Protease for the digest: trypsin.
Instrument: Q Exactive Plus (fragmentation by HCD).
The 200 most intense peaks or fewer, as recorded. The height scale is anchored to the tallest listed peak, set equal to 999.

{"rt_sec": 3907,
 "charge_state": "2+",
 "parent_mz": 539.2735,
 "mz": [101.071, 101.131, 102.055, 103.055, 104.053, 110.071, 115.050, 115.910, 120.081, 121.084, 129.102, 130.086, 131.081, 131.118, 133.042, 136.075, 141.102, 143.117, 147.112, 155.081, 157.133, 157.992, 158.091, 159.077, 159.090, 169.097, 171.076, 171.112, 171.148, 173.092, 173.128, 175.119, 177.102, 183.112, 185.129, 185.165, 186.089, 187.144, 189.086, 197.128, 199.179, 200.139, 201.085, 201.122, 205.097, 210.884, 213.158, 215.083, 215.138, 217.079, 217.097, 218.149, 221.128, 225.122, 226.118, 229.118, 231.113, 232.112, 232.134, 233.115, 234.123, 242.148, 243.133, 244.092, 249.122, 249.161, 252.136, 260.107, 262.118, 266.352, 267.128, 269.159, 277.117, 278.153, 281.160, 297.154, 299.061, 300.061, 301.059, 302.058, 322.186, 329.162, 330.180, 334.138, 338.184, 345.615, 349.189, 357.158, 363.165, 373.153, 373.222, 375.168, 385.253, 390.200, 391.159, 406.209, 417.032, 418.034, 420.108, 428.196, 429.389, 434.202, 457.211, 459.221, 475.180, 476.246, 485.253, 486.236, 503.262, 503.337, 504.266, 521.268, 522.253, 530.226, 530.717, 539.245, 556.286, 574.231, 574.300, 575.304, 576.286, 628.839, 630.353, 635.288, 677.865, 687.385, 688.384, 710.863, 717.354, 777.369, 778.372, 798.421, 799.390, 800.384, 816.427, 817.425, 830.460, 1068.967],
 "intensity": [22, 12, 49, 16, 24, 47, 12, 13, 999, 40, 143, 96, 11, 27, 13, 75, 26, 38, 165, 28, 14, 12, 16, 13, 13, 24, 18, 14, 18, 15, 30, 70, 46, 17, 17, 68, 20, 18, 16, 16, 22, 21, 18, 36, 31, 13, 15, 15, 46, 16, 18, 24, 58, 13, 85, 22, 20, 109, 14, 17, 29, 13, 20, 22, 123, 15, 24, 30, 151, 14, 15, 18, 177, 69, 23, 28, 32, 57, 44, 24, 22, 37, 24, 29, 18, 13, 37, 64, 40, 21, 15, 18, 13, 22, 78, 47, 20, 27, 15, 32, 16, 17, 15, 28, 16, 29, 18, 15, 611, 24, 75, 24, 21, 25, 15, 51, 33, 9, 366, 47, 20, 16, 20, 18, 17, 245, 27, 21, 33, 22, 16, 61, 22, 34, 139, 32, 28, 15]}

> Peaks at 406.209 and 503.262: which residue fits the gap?
gap=97.053; residue=proline (P); residue mass=97.053

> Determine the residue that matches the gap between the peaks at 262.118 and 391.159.
Difference 129.041, in line with glutamate (E) (residue mass 129.043).

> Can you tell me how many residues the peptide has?
11 residues.

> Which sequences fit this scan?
{"GGFELAPGAMK": "high"}

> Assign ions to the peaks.
147.112 y1, 278.153 y2, 349.189 y3, 406.209 y4, 503.262 y5, 252.136 y5^2+, 574.300 y6, 687.385 y7, 816.427 y8, 115.050 b2, 262.118 b3, 391.159 b4, 800.384 b9, 129.102 y1-H2O, 130.086 y1-NH3, 798.421 y8-H2O, 799.390 y8-NH3, 373.153 b4-H2O, 486.236 b5-H2O, 234.123 a3, 363.165 a4, 141.102 internal AP-CO, 155.081 internal PG, 157.133 internal LA-CO, 169.097 internal AP, 177.102 internal GF-CO, 185.129 internal LA, 205.097 internal GF, 215.138 internal EL-CO, 225.122 internal EL-H2O, 226.118 internal APG, 243.133 internal EL, 249.122 internal FE-CO, 260.107 internal GAM, 277.117 internal FE, 297.154 internal APGA, 334.138 internal GFE, 357.158 internal PGAM, 390.200 internal FEL, 102.055 imm(E), 104.053 imm(M), 120.081 imm(F), 121.084 imm(F) 13C, 504.266 y5 13C, 575.304 y6 13C, 688.384 y7 13C, 817.425 y8 13C

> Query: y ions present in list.
y1, y2, y3, y4, y5, y6, y7 and y8.

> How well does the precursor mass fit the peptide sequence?
Against the calculated m/z of 539.2735, the error is 0.0 ppm.

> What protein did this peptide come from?
Thaumatin-like protein (AXG93_4368s2300, A0A176VY91), residues 99 to 109 (shared; other genes: 1).